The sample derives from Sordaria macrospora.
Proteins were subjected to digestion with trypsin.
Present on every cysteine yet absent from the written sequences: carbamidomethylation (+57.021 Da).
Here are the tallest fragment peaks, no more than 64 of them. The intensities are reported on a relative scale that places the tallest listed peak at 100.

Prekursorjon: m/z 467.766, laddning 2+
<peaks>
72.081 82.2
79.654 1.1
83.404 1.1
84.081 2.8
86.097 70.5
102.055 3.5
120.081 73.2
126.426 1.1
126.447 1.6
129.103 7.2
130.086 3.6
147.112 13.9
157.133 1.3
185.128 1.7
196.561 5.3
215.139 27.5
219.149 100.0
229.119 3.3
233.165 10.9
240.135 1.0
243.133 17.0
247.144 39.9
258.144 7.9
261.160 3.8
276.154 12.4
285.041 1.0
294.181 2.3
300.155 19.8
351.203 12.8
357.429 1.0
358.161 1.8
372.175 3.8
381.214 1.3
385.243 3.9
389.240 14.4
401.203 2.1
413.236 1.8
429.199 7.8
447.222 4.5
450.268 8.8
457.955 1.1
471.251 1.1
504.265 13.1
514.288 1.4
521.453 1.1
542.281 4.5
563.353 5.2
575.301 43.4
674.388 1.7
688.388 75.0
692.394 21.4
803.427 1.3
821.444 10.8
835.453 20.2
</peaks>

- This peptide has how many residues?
  The peptide has 8 residues.

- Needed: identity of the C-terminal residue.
  Residue: lysine (K).

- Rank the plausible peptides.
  {"VFIADLEK": "99%"}

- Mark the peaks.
  imm. V: 72.08
imm. K-NH3: 84.08
imm. L/I: 86.10
imm. E: 102.06
imm. F: 120.08
y1-H2O+: 129.10
y1-NH3+: 130.09
y1+: 147.11
internal-IA-CO: 157.13
internal-IA: 185.13
a2+: 219.15
internal-DL: 229.12
internal-FI-CO: 233.17
b2+: 247.14
y2-H2O+: 258.14
internal-FI: 261.16
y2+: 276.15
internal-IAD: 300.16
internal-DLE: 358.16
y3+: 389.24
internal-IADL: 413.24
internal-ADLE: 429.20
internal-FIAD: 447.22
y4+: 504.27
y5+: 575.30
y6+: 688.39
y7+: 835.45
Apparently also in the isolation window: LEELVGFK [z=2] - b2+ 243.13, y2+ 294.18, y3+ 351.20, b3+ 372.18, y4+ 450.27, y5+ 563.35, y6+ 692.39